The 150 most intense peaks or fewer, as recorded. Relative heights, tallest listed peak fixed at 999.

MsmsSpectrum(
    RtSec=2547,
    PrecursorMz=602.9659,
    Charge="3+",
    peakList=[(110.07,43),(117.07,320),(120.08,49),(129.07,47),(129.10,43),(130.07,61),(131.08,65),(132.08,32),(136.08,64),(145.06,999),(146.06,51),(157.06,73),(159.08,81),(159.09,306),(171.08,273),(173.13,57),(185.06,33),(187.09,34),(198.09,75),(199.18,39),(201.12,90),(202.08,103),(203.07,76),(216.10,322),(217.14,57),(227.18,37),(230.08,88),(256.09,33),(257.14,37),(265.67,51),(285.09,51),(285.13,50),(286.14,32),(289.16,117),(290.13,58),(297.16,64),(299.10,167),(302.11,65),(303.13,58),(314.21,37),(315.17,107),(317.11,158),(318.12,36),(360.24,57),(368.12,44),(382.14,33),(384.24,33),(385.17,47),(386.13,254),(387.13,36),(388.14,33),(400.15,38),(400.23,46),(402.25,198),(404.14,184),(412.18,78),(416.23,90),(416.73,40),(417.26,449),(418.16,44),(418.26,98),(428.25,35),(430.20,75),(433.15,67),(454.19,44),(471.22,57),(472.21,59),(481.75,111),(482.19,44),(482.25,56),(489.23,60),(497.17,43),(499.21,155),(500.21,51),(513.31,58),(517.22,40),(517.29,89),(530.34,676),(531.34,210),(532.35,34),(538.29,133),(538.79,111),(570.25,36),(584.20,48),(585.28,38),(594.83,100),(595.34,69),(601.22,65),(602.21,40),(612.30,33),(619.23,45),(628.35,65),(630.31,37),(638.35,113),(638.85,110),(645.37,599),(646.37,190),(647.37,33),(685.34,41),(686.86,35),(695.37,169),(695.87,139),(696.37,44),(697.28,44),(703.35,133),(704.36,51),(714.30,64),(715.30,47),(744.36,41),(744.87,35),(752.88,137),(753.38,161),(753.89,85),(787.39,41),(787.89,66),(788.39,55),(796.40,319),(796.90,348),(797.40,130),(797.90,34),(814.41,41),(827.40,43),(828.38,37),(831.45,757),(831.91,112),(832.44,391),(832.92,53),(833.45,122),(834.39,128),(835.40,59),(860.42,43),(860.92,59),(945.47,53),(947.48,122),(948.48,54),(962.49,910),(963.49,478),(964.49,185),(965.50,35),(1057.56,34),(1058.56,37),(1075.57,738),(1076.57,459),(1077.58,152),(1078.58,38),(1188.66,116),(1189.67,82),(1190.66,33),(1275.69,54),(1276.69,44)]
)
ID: SGASDNSIIMWDIGGRK (high, 99%)
Mods: none
Calculated mass: 1805.8730 Da
Share of listed intensity explained: 81%
Bonds covered: 13 of 16
Taxon: Homo sapiens
Stretches of unproven order: S1-G2, G15-K17
Identified fragments:
m/z 117.07: a2
m/z 129.07: GA internal
m/z 129.10: y1-18
m/z 131.08: AS-28 internal
m/z 145.06: b2
m/z 146.06: b2 iso1
m/z 159.08: AS internal
m/z 159.09: imm W
m/z 173.13: SI-28 internal
m/z 185.06: SD-18 internal
m/z 198.09: b3-18
m/z 199.18: II-28 internal
m/z 201.12: SI internal
m/z 202.08: NS internal
m/z 203.07: SD internal
m/z 216.10: b3
m/z 227.18: II internal
m/z 230.08: DN internal
m/z 265.67: y5^2
m/z 286.14: DIG internal
m/z 297.16: NSI-18 internal
m/z 299.10: SDN-18 internal
m/z 302.11: WD internal
m/z 303.13: b4
m/z 314.21: SII internal
m/z 315.17: NSI internal
m/z 317.11: SDN internal
m/z 360.24: y3
m/z 384.24: IGGR internal
m/z 400.15: b5-18
m/z 400.23: y4-17
m/z 404.14: SDNS internal
m/z 416.23: y7^2
m/z 416.73: y7^2 iso1
m/z 417.26: y4
m/z 418.16: b5
m/z 418.26: y4 iso1
m/z 428.25: NSII internal
m/z 430.20: DNSI internal
m/z 433.15: MWD internal
m/z 481.75: y8^2
m/z 482.25: y8^2 iso1
m/z 513.31: y5-17
m/z 530.34: y5
m/z 531.34: y5 iso1
m/z 532.35: y5 iso2
m/z 538.29: y9^2
m/z 538.79: y9^2 iso1
m/z 594.83: y10^2
m/z 595.34: y10^2 iso1
m/z 601.22: b7-18
m/z 619.23: b7
m/z 628.35: y6-17
m/z 638.35: y11^2
m/z 638.85: y11^2 iso1
m/z 645.37: y6
m/z 646.37: y6 iso1
m/z 647.37: y6 iso2
m/z 686.86: y12-17^2
m/z 695.37: y12^2
m/z 695.87: y12^2 iso1
m/z 696.37: y12^2 iso2
m/z 714.30: b8-18
m/z 715.30: b8-18 iso1
m/z 744.36: y13-17^2
m/z 744.87: y13-17^2 iso1
m/z 752.88: y13^2
m/z 753.38: y13^2 iso1
m/z 753.89: y13^2 iso2
m/z 787.39: y14-18^2
m/z 787.89: y14-17^2
m/z 788.39: y14-17^2 iso1
m/z 796.40: y14^2
m/z 796.90: y14^2 iso1
m/z 797.40: y14^2 iso2
m/z 797.90: y14^2 iso3
m/z 814.41: y7-17
m/z 828.38: b9-17
m/z 831.45: y7
m/z 831.91: y15^2
m/z 832.44: y7 iso1
m/z 833.45: y7 iso2
m/z 945.47: y8-17
m/z 962.49: y8
m/z 963.49: y8 iso1
m/z 964.49: y8 iso2
m/z 965.50: y8 iso3
m/z 1057.56: y9-18
m/z 1058.56: y9-17
m/z 1075.57: y9
m/z 1076.57: y9 iso1
m/z 1077.58: y9 iso2
m/z 1078.58: y9 iso3
m/z 1188.66: y10
m/z 1189.67: y10 iso1
m/z 1190.66: y10 iso2
m/z 1275.69: y11
m/z 1276.69: y11 iso1

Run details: Species of origin: Homo sapiens. The data were collected using HCD fragmentation.